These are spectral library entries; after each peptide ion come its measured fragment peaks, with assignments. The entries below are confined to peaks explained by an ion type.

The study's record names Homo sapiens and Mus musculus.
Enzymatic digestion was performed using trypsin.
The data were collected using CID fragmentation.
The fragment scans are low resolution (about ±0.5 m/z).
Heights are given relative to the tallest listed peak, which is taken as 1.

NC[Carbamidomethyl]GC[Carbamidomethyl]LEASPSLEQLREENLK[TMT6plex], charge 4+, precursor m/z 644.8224
(562.57, 1.00) = y12 3+
(843.10, 0.51) = y12 2+
(734.44, 0.39) = b6
(694.62, 0.34) = y9 2+
(376.28, 0.25) = y1
(892.16, 0.20) = b8
(629.99, 0.16) = y8 2+
(586.30, 0.14) = b11-H2O 2+ or y3-NH3
(509.52, 0.14) = y6 2+
(603.41, 0.12) = y3
(605.19, 0.11) = b5
(805.20, 0.11) = b7
(875.34, 0.10) = b8-NH3
(750.97, 0.09) = y10 2+
(565.76, 0.08) = y7 2+
(858.24, 0.08) = b15 2+
(893.24, 0.08) = b8 iso1
Estimated probability: 0.99

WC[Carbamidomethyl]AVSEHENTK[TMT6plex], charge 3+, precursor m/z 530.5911
(622.41, 1.00) = y9 2+
(586.88, 0.18) = y8 2+
(347.14, 0.17) = b2
(702.32, 0.16) = y10 2+
(429.27, 0.07) = y5 2+
(477.31, 0.05) = y2
(319.16, 0.05) = a2
(537.29, 0.04) = y7 2+
(418.23, 0.04) = b3
(376.28, 0.04) = y1
(604.40, 0.03) = b5
(720.39, 0.03) = y4
(517.22, 0.02) = b4
Estimated probability: 0.99